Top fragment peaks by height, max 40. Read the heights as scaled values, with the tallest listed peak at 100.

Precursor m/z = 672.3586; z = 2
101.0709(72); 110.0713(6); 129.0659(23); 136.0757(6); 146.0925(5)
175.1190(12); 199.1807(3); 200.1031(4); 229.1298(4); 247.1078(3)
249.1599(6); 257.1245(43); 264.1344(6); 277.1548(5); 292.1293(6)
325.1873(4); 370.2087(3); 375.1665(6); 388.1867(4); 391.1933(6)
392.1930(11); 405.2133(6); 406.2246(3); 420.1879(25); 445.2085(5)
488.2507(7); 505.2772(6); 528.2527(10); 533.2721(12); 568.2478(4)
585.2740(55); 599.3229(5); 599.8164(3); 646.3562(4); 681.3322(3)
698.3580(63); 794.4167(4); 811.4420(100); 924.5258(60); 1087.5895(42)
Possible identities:
  GAQYIIIGHSER, probability 0.99
PTMs: none
Calculated monoisotopic mass: 1342.6993 Da
Matched intensity: 94%
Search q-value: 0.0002
Cleavage: one end was not made by the enzyme
Residues the ladder does not order: G1-A2, S10-E11
Ion assignments:
ion	m/z
y1	175.1190
y3	391.1933
y4	528.2527
y5	585.2740
y6	698.3580
y7	811.4420
y7^2	406.2246
y8	924.5258
y9	1087.5895
b2	129.0659
b3	257.1245
b4	420.1879
b5	533.2721
b6	646.3562
y5-17	568.2478
y6-17	681.3322
y7-17	794.4167
y10-18^2	599.3229
y10-17^2	599.8164
a2	101.0709
a3	229.1298
a4	392.1930
a5	505.2772
AQ internal	200.1031
YI-28 internal	249.1599
QY-28 internal	264.1344
YI internal	277.1548
QY internal	292.1293
QYI internal	405.2133
imm H	110.0713
imm Y	136.0757

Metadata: Protein digestion was performed with trypsin. Tandem mass spectra were obtained by HCD.